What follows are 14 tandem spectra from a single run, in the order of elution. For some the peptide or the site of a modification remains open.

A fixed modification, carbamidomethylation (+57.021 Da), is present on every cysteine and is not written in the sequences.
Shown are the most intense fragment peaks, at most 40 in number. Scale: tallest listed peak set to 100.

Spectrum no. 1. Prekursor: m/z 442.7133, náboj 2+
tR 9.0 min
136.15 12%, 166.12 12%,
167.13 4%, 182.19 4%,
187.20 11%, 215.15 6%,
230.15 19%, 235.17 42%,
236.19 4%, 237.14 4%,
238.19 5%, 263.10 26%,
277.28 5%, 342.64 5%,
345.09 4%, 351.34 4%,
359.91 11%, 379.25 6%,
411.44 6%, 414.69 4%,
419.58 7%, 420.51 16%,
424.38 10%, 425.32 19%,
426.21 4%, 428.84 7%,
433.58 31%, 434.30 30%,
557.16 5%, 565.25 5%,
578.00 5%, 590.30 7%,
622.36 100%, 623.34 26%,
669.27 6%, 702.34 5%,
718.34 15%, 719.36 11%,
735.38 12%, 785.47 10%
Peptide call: VYGGETKM
Confidence: firm
Runners-up: none
Assigned peaks:
136.15 12% = Y immonium, 166.12 12% = unknown,
167.13 4% = unknown, 182.19 4% = unknown,
187.20 11% = unknown, 215.15 6% = unknown,
230.15 19% = unknown, 235.17 42% = a(2),
236.19 4% = unknown, 237.14 4% = unknown,
238.19 5% = unknown, 263.10 26% = b(2),
277.28 5% = unknown, 342.64 5% = unknown,
345.09 4% = unknown, 351.34 4% = unknown,
359.91 11% = unknown, 379.25 6% = y(3),
411.44 6% = unknown, 414.69 4% = unknown,
419.58 7% = unknown, 420.51 16% = unknown,
424.38 10% = unknown, 425.32 19% = unknown,
426.21 4% = unknown, 428.84 7% = unknown,
433.58 31% = prec-H2O(2+), 434.30 30% = unknown,
557.16 5% = unknown, 565.25 5% = y(5),
578.00 5% = unknown, 590.30 7% = b(6)-NH3,
622.36 100% = y(6), 623.34 26% = y(6) M+1,
669.27 6% = unknown, 702.34 5% = unknown,
718.34 15% = b(7)-NH3, 719.36 11% = unknown,
735.38 12% = b(7), 785.47 10% = y(7)

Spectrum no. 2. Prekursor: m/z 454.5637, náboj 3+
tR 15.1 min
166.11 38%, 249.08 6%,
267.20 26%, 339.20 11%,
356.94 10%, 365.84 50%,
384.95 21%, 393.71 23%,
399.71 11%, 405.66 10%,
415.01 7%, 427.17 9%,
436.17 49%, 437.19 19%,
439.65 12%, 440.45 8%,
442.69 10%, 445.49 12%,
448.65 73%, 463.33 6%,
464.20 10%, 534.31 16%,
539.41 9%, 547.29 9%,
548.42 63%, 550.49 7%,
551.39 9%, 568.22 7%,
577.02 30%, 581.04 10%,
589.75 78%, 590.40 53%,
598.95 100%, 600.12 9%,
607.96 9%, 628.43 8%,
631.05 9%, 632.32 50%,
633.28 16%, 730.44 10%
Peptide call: TCRVDHRGLTF
Confidence: firm
Runners-up: none
Assigned peaks:
166.11 38% = y(1), 249.08 6% = y(2)-H2O,
267.20 26% = y(2), 339.20 11% = unknown,
356.94 10% = unknown, 365.84 50% = y(6)(2+),
384.95 21% = unknown, 393.71 23% = unknown,
399.71 11% = b(10)(3+), 405.66 10% = unknown,
415.01 7% = unknown, 427.17 9% = unknown,
436.17 49% = unknown, 437.19 19% = unknown,
439.65 12% = unknown, 440.45 8% = unknown,
442.69 10% = unknown, 445.49 12% = unknown,
448.65 73% = prec-H2O(3+), 463.33 6% = b(7)(2+),
464.20 10% = unknown, 534.31 16% = unknown,
539.41 9% = b(9)-H2O(2+), 547.29 9% = unknown,
548.42 63% = b(9)(2+), 550.49 7% = unknown,
551.39 9% = unknown, 568.22 7% = unknown,
577.02 30% = unknown, 581.04 10% = unknown,
589.75 78% = unknown, 590.40 53% = unknown,
598.95 100% = b(10)(2+), 600.12 9% = unknown,
607.96 9% = unknown, 628.43 8% = unknown,
631.05 9% = y(10)(2+), 632.32 50% = b(5),
633.28 16% = b(5) M+1, 730.44 10% = y(6)

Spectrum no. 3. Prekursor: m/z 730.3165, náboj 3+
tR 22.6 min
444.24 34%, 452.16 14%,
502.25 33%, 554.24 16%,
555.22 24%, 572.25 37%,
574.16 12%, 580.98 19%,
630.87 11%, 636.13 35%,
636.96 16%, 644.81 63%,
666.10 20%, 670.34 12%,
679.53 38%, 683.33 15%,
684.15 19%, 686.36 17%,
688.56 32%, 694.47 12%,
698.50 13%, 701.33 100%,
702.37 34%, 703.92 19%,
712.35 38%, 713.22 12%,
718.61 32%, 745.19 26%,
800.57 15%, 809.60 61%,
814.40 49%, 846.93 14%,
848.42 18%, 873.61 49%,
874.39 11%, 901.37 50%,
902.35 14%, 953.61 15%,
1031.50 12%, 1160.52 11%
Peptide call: LDNVRCSGEEQSLEQCQH
Confidence: firm
Runners-up: none
Assigned peaks:
444.24 34% = y(3), 452.16 14% = unknown,
502.25 33% = unknown, 554.24 16% = y(4)-H2O,
555.22 24% = y(4)-NH3, 572.25 37% = y(4),
574.16 12% = unknown, 580.98 19% = b(10)(2+),
630.87 11% = unknown, 636.13 35% = unknown,
636.96 16% = unknown, 644.81 63% = unknown,
666.10 20% = unknown, 670.34 12% = unknown,
679.53 38% = b(12)-H2O(2+), 683.33 15% = y(5)-H2O,
684.15 19% = unknown, 686.36 17% = unknown,
688.56 32% = b(12)(2+), 694.47 12% = unknown,
698.50 13% = unknown, 701.33 100% = y(5),
702.37 34% = y(5) M+1, 703.92 19% = unknown,
712.35 38% = unknown, 713.22 12% = unknown,
718.61 32% = unknown, 745.19 26% = b(13)(2+),
800.57 15% = b(14)-H2O(2+), 809.60 61% = b(14)(2+),
814.40 49% = y(6), 846.93 14% = unknown,
848.42 18% = unknown, 873.61 49% = b(15)(2+),
874.39 11% = unknown, 901.37 50% = y(7),
902.35 14% = y(7) M+1, 953.61 15% = b(16)(2+),
1031.50 12% = b(9), 1160.52 11% = b(10)

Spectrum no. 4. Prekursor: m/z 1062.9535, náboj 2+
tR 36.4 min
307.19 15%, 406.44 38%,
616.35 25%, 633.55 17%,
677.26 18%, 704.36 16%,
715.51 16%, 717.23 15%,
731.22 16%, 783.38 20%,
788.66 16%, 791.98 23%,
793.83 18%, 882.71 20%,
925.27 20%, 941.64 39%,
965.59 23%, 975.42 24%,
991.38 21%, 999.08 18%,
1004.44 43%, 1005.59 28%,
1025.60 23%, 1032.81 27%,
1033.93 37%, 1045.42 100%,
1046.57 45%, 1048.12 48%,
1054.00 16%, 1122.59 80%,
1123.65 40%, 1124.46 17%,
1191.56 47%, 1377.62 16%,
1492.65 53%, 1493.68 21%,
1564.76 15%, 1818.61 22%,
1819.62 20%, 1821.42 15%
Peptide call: GSVCDDNWGEKEDQVVCK
Confidence: good
Runners-up: none
Assigned peaks:
307.19 15% = y(2), 406.44 38% = y(3),
616.35 25% = y(5)-NH3 or b(6)-H2O, 633.55 17% = y(5),
677.26 18% = unknown, 704.36 16% = unknown,
715.51 16% = unknown, 717.23 15% = unknown,
731.22 16% = b(7)-NH3, 783.38 20% = unknown,
788.66 16% = unknown, 791.98 23% = unknown,
793.83 18% = unknown, 882.71 20% = unknown,
925.27 20% = unknown, 941.64 39% = y(15)(2+),
965.59 23% = unknown, 975.42 24% = unknown,
991.38 21% = b(9), 999.08 18% = unknown,
1004.44 43% = unknown, 1005.59 28% = y(8),
1025.60 23% = y(17)-H2O(2+), 1032.81 27% = unknown,
1033.93 37% = unknown, 1045.42 100% = unknown,
1046.57 45% = unknown, 1048.12 48% = unknown,
1054.00 16% = prec-H2O(2+), 1122.59 80% = unknown,
1123.65 40% = unknown, 1124.46 17% = unknown,
1191.56 47% = y(10), 1377.62 16% = b(12) or y(11),
1492.65 53% = b(13), 1493.68 21% = b(13) M+1,
1564.76 15% = unknown, 1818.61 22% = unknown,
1819.62 20% = unknown, 1821.42 15% = unknown

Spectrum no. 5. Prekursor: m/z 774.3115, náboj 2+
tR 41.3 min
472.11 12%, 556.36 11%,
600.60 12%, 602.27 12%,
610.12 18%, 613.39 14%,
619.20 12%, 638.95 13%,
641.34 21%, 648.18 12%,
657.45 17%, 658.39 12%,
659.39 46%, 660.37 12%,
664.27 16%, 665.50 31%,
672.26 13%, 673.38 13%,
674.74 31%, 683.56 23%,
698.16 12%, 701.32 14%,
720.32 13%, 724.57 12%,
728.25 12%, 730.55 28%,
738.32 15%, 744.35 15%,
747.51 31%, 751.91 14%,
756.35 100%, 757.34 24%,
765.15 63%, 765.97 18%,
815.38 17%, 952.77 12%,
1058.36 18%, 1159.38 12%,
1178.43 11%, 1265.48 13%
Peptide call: N(deam)SWTDQDSKDSTY
Confidence: good
Runners-up: none
Assigned peaks:
472.11 12% = b(4)-H2O, 556.36 11% = unknown,
600.60 12% = unknown, 602.27 12% = unknown,
610.12 18% = unknown, 613.39 14% = y(5),
619.20 12% = unknown, 638.95 13% = unknown,
641.34 21% = unknown, 648.18 12% = unknown,
657.45 17% = unknown, 658.39 12% = unknown,
659.39 46% = unknown, 660.37 12% = unknown,
664.27 16% = unknown, 665.50 31% = unknown,
672.26 13% = unknown, 673.38 13% = unknown,
674.74 31% = unknown, 683.56 23% = unknown,
698.16 12% = unknown, 701.32 14% = unknown,
720.32 13% = unknown, 724.57 12% = unknown,
728.25 12% = unknown, 730.55 28% = unknown,
738.32 15% = unknown, 744.35 15% = unknown,
747.51 31% = unknown, 751.91 14% = unknown,
756.35 100% = unknown, 757.34 24% = unknown,
765.15 63% = prec-H2O(2+), 765.97 18% = unknown,
815.38 17% = y(7), 952.77 12% = unknown,
1058.36 18% = y(9), 1159.38 12% = y(10),
1178.43 11% = b(10), 1265.48 13% = b(11)

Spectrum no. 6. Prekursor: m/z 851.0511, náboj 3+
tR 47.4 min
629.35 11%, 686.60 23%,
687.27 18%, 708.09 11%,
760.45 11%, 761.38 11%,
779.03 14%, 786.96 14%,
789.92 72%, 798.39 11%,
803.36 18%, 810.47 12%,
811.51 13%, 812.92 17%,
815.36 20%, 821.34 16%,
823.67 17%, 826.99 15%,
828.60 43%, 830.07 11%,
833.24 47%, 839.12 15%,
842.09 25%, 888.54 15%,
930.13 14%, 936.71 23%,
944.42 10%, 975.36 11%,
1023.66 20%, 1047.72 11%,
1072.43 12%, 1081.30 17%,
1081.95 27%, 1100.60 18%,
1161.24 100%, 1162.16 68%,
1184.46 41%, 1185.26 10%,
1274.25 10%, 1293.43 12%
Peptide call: TKCDSSPDSAEDVRKLCPDCPL with an M+1 precursor
Confidence: firm
Runners-up: none
Assigned peaks:
629.35 11% = y(10)(2+), 686.60 23% = unknown,
687.27 18% = unknown, 708.09 11% = unknown,
760.45 11% = unknown, 761.38 11% = unknown,
779.03 14% = unknown, 786.96 14% = y(13)(2+),
789.92 72% = unknown, 798.39 11% = unknown,
803.36 18% = unknown, 810.47 12% = unknown,
811.51 13% = unknown, 812.92 17% = unknown,
815.36 20% = unknown, 821.34 16% = unknown,
823.67 17% = unknown, 826.99 15% = unknown,
828.60 43% = unknown, 830.07 11% = unknown,
833.24 47% = unknown, 839.12 15% = b(15)(2+),
842.09 25% = unknown, 888.54 15% = unknown,
930.13 14% = unknown, 936.71 23% = y(16)(2+),
944.42 10% = unknown, 975.36 11% = b(17)(2+),
1023.66 20% = y(18)(2+), 1047.72 11% = unknown,
1072.43 12% = unknown, 1081.30 17% = unknown,
1081.95 27% = b(19)(2+), 1100.60 18% = unknown,
1161.24 100% = y(20)(2+), 1162.16 68% = unknown,
1184.46 41% = unknown, 1185.26 10% = unknown,
1274.25 10% = unknown, 1293.43 12% = b(12)

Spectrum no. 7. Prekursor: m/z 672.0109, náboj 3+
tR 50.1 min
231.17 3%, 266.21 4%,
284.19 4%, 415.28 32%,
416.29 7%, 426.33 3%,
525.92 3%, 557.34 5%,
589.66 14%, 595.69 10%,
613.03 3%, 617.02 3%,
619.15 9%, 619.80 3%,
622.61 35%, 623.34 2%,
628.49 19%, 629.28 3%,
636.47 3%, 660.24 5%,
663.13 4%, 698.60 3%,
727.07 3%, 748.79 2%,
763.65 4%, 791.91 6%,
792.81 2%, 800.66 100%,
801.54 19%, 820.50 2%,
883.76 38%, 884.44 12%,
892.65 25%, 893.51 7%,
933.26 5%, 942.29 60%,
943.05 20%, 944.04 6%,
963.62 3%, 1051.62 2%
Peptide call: KYKN(deam)NSDISSTRGFPSVL
Confidence: tentative
Runners-up: KYKNN(deam)SDISSTRGFPSVL (tentative)
Assigned peaks for the leading candidate:
231.17 3% = y(2), 266.21 4% = unknown,
284.19 4% = unknown, 415.28 32% = y(4),
416.29 7% = y(4) M+1, 426.33 3% = b(7)(2+),
525.92 3% = y(10)(2+), 557.34 5% = unknown,
589.66 14% = b(16)-H2O(3+) or b(16)-NH3(3+), 595.69 10% = b(16)(3+),
613.03 3% = unknown, 617.02 3% = unknown,
619.15 9% = y(6), 619.80 3% = unknown,
622.61 35% = unknown, 623.34 2% = unknown,
628.49 19% = b(17)(3+), 629.28 3% = unknown,
636.47 3% = unknown, 660.24 5% = unknown,
663.13 4% = unknown, 698.60 3% = b(12)(2+),
727.07 3% = b(13)(2+), 748.79 2% = unknown,
763.65 4% = unknown, 791.91 6% = unknown,
792.81 2% = unknown, 800.66 100% = b(14)(2+),
801.54 19% = unknown, 820.50 2% = unknown,
883.76 38% = b(16)-H2O(2+), 884.44 12% = unknown,
892.65 25% = b(16)(2+), 893.51 7% = unknown,
933.26 5% = unknown, 942.29 60% = b(17)(2+),
943.05 20% = unknown, 944.04 6% = unknown,
963.62 3% = y(9), 1051.62 2% = b(9)

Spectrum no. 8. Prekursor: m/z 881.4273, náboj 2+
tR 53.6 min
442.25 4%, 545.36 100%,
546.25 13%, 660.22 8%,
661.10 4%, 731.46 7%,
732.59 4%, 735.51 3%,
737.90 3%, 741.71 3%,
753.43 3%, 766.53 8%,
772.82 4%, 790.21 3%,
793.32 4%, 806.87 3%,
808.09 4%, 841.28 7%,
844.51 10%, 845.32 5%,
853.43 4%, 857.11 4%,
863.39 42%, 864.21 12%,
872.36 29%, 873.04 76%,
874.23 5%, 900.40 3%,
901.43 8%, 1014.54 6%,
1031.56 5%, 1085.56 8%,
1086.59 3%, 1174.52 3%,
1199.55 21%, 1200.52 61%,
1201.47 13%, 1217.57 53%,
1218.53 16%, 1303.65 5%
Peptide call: QSKN(deam)ECGILADPKGPF
Confidence: good
Runners-up: none
Assigned peaks:
442.25 4% = b(4)-NH3, 545.36 100% = y(5),
546.25 13% = y(5) M+1, 660.22 8% = unknown,
661.10 4% = unknown, 731.46 7% = y(7),
732.59 4% = y(7) M+1, 735.51 3% = unknown,
737.90 3% = unknown, 741.71 3% = unknown,
753.43 3% = unknown, 766.53 8% = unknown,
772.82 4% = unknown, 790.21 3% = unknown,
793.32 4% = unknown, 806.87 3% = unknown,
808.09 4% = unknown, 841.28 7% = unknown,
844.51 10% = y(8), 845.32 5% = y(8) M+1,
853.43 4% = unknown, 857.11 4% = unknown,
863.39 42% = unknown, 864.21 12% = unknown,
872.36 29% = prec-H2O(2+), 873.04 76% = unknown,
874.23 5% = unknown, 900.40 3% = b(8)-H2O,
901.43 8% = b(8)-NH3, 1014.54 6% = unknown,
1031.56 5% = b(9), 1085.56 8% = b(10)-NH3,
1086.59 3% = b(10)-NH3 M+1, 1174.52 3% = y(11),
1199.55 21% = b(11)-H2O, 1200.52 61% = b(11)-NH3,
1201.47 13% = b(11)-NH3 M+1, 1217.57 53% = b(11),
1218.53 16% = b(11) M+1, 1303.65 5% = y(12)

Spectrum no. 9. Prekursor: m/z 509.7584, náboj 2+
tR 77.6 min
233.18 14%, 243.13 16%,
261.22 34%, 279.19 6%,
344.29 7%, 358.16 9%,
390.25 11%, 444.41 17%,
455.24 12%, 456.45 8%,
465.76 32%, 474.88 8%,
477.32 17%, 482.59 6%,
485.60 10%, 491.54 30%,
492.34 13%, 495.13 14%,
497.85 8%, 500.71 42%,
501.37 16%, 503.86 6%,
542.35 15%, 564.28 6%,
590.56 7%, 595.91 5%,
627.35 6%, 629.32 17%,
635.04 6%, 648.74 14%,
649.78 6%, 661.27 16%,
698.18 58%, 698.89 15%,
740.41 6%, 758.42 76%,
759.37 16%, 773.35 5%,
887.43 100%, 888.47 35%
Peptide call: LFPPSSEEL
Confidence: firm
Runners-up: none
Assigned peaks:
233.18 14% = a(2), 243.13 16% = y(2)-H2O or b(2)-H2O,
261.22 34% = y(2) or b(2), 279.19 6% = unknown,
344.29 7% = unknown, 358.16 9% = b(3),
390.25 11% = y(3), 444.41 17% = unknown,
455.24 12% = b(4), 456.45 8% = unknown,
465.76 32% = unknown, 474.88 8% = unknown,
477.32 17% = y(4), 482.59 6% = unknown,
485.60 10% = unknown, 491.54 30% = unknown,
492.34 13% = unknown, 495.13 14% = unknown,
497.85 8% = unknown, 500.71 42% = prec-H2O(2+),
501.37 16% = unknown, 503.86 6% = unknown,
542.35 15% = b(5), 564.28 6% = y(5),
590.56 7% = unknown, 595.91 5% = unknown,
627.35 6% = unknown, 629.32 17% = b(6),
635.04 6% = unknown, 648.74 14% = unknown,
649.78 6% = unknown, 661.27 16% = y(6),
698.18 58% = unknown, 698.89 15% = unknown,
740.41 6% = unknown, 758.42 76% = y(7),
759.37 16% = y(7) M+1, 773.35 5% = unknown,
887.43 100% = b(8), 888.47 35% = b(8) M+1

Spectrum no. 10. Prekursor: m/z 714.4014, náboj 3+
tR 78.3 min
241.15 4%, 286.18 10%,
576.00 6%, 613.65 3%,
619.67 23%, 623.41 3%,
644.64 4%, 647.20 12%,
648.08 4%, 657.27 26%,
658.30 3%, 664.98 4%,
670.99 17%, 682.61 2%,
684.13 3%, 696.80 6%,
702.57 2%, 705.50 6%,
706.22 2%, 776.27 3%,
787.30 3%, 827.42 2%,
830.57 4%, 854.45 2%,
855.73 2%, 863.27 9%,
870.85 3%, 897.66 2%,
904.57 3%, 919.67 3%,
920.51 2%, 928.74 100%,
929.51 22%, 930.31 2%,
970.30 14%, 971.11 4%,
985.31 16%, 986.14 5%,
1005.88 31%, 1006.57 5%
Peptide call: TALPVSVADGRISVTQGASKAL
Confidence: good
Runners-up: none
Assigned peaks:
241.15 4% = unknown, 286.18 10% = b(3),
576.00 6% = unknown, 613.65 3% = unknown,
619.67 23% = y(19)(3+), 623.41 3% = unknown,
644.64 4% = y(13)(2+), 647.20 12% = b(20)(3+),
648.08 4% = unknown, 657.27 26% = y(20)(3+) or y(7)-NH3,
658.30 3% = unknown, 664.98 4% = unknown,
670.99 17% = b(21)(3+), 682.61 2% = unknown,
684.13 3% = b(14)(2+), 696.80 6% = unknown,
702.57 2% = unknown, 705.50 6% = unknown,
706.22 2% = unknown, 776.27 3% = unknown,
787.30 3% = unknown, 827.42 2% = unknown,
830.57 4% = y(17)(2+), 854.45 2% = b(9),
855.73 2% = unknown, 863.27 9% = unknown,
870.85 3% = unknown, 897.66 2% = unknown,
904.57 3% = unknown, 919.67 3% = unknown,
920.51 2% = unknown, 928.74 100% = y(19)(2+),
929.51 22% = unknown, 930.31 2% = unknown,
970.30 14% = b(20)(2+), 971.11 4% = unknown,
985.31 16% = y(20)(2+), 986.14 5% = unknown,
1005.88 31% = b(21)(2+), 1006.57 5% = unknown

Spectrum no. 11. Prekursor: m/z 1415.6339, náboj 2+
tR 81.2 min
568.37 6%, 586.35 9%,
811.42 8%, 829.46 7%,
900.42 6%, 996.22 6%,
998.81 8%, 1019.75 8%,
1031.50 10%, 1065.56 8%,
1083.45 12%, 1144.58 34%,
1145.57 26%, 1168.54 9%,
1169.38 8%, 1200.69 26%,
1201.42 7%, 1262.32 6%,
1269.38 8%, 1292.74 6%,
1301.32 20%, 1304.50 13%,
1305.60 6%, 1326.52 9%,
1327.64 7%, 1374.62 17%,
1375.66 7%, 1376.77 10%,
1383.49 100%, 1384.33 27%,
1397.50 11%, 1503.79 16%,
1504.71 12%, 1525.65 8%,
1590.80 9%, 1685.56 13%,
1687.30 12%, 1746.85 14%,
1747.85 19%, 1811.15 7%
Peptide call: WGTKIKDAMICAGASGVSSCM(ox)GDSGGPL with an M+1 precursor
Confidence: firm
Runners-up: none
Assigned peaks:
568.37 6% = b(5)-H2O, 586.35 9% = b(5),
811.42 8% = b(7)-H2O, 829.46 7% = b(7),
900.42 6% = b(8), 996.22 6% = y(10),
998.81 8% = unknown, 1019.75 8% = unknown,
1031.50 10% = b(9), 1065.56 8% = unknown,
1083.45 12% = y(11), 1144.58 34% = b(10),
1145.57 26% = b(10) M+1, 1168.54 9% = unknown,
1169.38 8% = unknown, 1200.69 26% = b(23)(2+),
1201.42 7% = unknown, 1262.32 6% = unknown,
1269.38 8% = unknown, 1292.74 6% = unknown,
1301.32 20% = b(26)(2+), 1304.50 13% = b(11),
1305.60 6% = b(11) M+1, 1326.52 9% = y(14),
1327.64 7% = y(14) M+1, 1374.62 17% = unknown,
1375.66 7% = b(12), 1376.77 10% = unknown,
1383.49 100% = unknown, 1384.33 27% = unknown,
1397.50 11% = y(15), 1503.79 16% = b(14),
1504.71 12% = b(14) M+1, 1525.65 8% = y(17),
1590.80 9% = b(15), 1685.56 13% = y(18),
1687.30 12% = unknown, 1746.85 14% = b(17),
1747.85 19% = unknown, 1811.15 7% = unknown

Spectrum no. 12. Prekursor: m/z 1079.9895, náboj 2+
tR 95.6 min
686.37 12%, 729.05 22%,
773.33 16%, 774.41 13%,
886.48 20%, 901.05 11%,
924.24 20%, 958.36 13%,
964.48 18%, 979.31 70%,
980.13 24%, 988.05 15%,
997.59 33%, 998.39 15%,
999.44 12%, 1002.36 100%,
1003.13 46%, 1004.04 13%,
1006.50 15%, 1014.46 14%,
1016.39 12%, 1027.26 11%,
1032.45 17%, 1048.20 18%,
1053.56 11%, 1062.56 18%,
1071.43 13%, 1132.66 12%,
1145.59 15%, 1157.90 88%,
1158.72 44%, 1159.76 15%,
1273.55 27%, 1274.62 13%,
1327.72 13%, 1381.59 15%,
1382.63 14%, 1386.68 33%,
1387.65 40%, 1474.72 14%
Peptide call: RTLN(deam)QSSDELQLSMGNAM(ox)F
Confidence: tentative
Runners-up: RTLNQ(deam)SSDELQLSMGNAM(ox)F (speculative); RTLN(deam)QSSDELQLSM(ox)GNAMF (speculative)
Assigned peaks for the leading candidate:
686.37 12% = y(6), 729.05 22% = unknown,
773.33 16% = y(7), 774.41 13% = unknown,
886.48 20% = y(8) or b(8)-NH3, 901.05 11% = unknown,
924.24 20% = unknown, 958.36 13% = unknown,
964.48 18% = unknown, 979.31 70% = unknown,
980.13 24% = unknown, 988.05 15% = unknown,
997.59 33% = b(18)(2+), 998.39 15% = unknown,
999.44 12% = unknown, 1002.36 100% = unknown,
1003.13 46% = unknown, 1004.04 13% = unknown,
1006.50 15% = unknown, 1014.46 14% = y(9),
1016.39 12% = unknown, 1027.26 11% = unknown,
1032.45 17% = b(9), 1048.20 18% = unknown,
1053.56 11% = unknown, 1062.56 18% = unknown,
1071.43 13% = unknown, 1132.66 12% = unknown,
1145.59 15% = b(10), 1157.90 88% = unknown,
1158.72 44% = unknown, 1159.76 15% = unknown,
1273.55 27% = b(11), 1274.62 13% = b(11) M+1,
1327.72 13% = unknown, 1381.59 15% = unknown,
1382.63 14% = unknown, 1386.68 33% = b(12),
1387.65 40% = unknown, 1474.72 14% = unknown

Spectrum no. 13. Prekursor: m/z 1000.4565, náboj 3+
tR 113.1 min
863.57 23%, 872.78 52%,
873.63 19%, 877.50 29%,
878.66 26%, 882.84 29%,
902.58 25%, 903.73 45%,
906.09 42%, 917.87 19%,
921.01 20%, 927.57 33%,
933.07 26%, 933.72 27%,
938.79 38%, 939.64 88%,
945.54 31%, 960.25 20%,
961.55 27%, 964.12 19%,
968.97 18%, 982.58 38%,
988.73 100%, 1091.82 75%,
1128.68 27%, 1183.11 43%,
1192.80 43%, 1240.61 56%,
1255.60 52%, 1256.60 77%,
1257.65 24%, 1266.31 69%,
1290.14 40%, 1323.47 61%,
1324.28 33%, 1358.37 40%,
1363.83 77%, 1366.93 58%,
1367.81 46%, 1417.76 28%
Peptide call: SWFVDDVEVHTAQ(deam)TQPREEQFN(deam)STF
Confidence: speculative
Runners-up: SWFVDDVEVHTAQ(deam)TQPREEQ(deam)FNSTF (speculative); SWFVDDVEVHTAQTQ(deam)PREEQFN(deam)STF (speculative); SWFVDDVEVHTAQTQ(deam)PREEQ(deam)FNSTF (speculative)
Assigned peaks for the leading candidate:
863.57 23% = unknown, 872.78 52% = b(15)(2+),
873.63 19% = unknown, 877.50 29% = unknown,
878.66 26% = unknown, 882.84 29% = b(22)(3+),
902.58 25% = unknown, 903.73 45% = unknown,
906.09 42% = unknown, 917.87 19% = unknown,
921.01 20% = unknown, 927.57 33% = unknown,
933.07 26% = unknown, 933.72 27% = unknown,
938.79 38% = unknown, 939.64 88% = unknown,
945.54 31% = b(24)(3+), 960.25 20% = unknown,
961.55 27% = unknown, 964.12 19% = unknown,
968.97 18% = unknown, 982.58 38% = unknown,
988.73 100% = unknown, 1091.82 75% = unknown,
1128.68 27% = b(19)(2+), 1183.11 43% = y(20)(2+),
1192.80 43% = b(20)(2+), 1240.61 56% = y(21)(2+),
1255.60 52% = y(10), 1256.60 77% = unknown,
1257.65 24% = unknown, 1266.31 69% = b(21)(2+),
1290.14 40% = y(22)(2+), 1323.47 61% = b(22)(2+),
1324.28 33% = unknown, 1358.37 40% = unknown,
1363.83 77% = y(23)(2+), 1366.93 58% = b(23)(2+),
1367.81 46% = unknown, 1417.76 28% = b(24)(2+)

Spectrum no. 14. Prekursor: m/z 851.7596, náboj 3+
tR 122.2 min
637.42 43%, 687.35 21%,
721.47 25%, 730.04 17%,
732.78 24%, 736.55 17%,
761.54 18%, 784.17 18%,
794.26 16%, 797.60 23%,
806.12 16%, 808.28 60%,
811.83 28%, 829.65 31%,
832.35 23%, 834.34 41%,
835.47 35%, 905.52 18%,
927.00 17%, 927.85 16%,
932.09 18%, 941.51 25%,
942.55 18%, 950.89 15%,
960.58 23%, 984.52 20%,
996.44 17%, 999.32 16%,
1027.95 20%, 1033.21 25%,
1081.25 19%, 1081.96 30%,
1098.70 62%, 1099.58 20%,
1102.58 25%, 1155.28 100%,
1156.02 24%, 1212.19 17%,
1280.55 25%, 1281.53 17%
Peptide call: EDIPPADLSDQVPDTESETRILL
Confidence: good
Runners-up: none
Assigned peaks:
637.42 43% = y(11)(2+), 687.35 21% = y(12)(2+),
721.47 25% = unknown, 730.04 17% = unknown,
732.78 24% = unknown, 736.55 17% = unknown,
761.54 18% = unknown, 784.17 18% = unknown,
794.26 16% = unknown, 797.60 23% = b(15)(2+),
806.12 16% = unknown, 808.28 60% = y(14)(2+),
811.83 28% = unknown, 829.65 31% = unknown,
832.35 23% = unknown, 834.34 41% = unknown,
835.47 35% = unknown, 905.52 18% = b(17)(2+),
927.00 17% = unknown, 927.85 16% = unknown,
932.09 18% = unknown, 941.51 25% = unknown,
942.55 18% = unknown, 950.89 15% = unknown,
960.58 23% = y(8), 984.52 20% = unknown,
996.44 17% = unknown, 999.32 16% = unknown,
1027.95 20% = unknown, 1033.21 25% = unknown,
1081.25 19% = unknown, 1081.96 30% = unknown,
1098.70 62% = y(20)(2+) or b(20)(2+), 1099.58 20% = unknown,
1102.58 25% = unknown, 1155.28 100% = y(21)(2+) or b(21)(2+),
1156.02 24% = unknown, 1212.19 17% = unknown,
1280.55 25% = b(12), 1281.53 17% = b(12) M+1

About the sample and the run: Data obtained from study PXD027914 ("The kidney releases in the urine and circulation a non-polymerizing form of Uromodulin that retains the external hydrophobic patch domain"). Derived from Homo sapiens. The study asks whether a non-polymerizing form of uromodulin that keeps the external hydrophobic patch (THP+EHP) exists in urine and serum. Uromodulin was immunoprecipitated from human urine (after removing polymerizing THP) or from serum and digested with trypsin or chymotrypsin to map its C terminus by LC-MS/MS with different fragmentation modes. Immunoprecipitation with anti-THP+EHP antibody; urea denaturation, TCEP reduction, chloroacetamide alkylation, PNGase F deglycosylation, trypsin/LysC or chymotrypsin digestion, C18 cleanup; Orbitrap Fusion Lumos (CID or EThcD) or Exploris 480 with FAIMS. The proteins underwent chymotrypsin digestion. The experiment used CID for fragmentation. Fragments were measured at unit resolution, so match them within 0.5 m/z.